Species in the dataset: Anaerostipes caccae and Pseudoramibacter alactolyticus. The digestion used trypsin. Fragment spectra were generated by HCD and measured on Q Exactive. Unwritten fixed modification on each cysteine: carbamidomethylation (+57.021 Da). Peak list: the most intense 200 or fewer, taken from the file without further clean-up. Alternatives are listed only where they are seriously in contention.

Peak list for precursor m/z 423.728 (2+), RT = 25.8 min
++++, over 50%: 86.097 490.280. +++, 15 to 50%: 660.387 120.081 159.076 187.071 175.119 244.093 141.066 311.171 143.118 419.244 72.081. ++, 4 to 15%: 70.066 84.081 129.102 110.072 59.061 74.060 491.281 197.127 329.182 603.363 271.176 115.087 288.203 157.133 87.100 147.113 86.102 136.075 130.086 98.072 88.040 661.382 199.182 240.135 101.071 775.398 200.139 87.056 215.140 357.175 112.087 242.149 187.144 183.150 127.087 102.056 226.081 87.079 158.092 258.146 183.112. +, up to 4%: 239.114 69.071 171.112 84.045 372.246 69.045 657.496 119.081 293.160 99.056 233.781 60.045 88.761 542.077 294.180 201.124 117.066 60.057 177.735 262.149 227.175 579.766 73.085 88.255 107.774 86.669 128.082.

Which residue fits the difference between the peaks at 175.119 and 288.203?
Subtraction gives 113.084, which matches the residue mass of leucine or isoleucine (L/I) (113.084).

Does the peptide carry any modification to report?
No modifications to list.

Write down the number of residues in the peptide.
Peptide length = 8 residues.

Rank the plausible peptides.
1. ADGLAMLR [0.99]

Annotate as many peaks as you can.
86.10 = imm. L/I | 490.28 = y4 | 660.39 = y6 | 159.08 = a2 | 187.07 = b2 | 175.12 = y1 | 244.09 = b3 | 143.12 = int GL-CO | 419.24 = y3 | 491.28 = y4 isotope | 329.18 = a4 | 603.36 = y5 | 271.18 = y2-NH3 | 288.20 = y2 | 88.04 = imm. D | 357.18 = b4 | 112.09 = imm. R-NH3 | 242.15 = int GLA | 226.08 = b3-H2O | 158.09 = y1-NH3 | 171.11 = int GL

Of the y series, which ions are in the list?
y1, y2, y3, y4, y5 and y6.

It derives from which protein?
SPFH/Band 7/PHB domain protein (HMP0721_1472, E6MHI7, Pseudoramibacter alactolyticus), residues 235 to 242.

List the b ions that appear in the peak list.
b2, b3 and b4.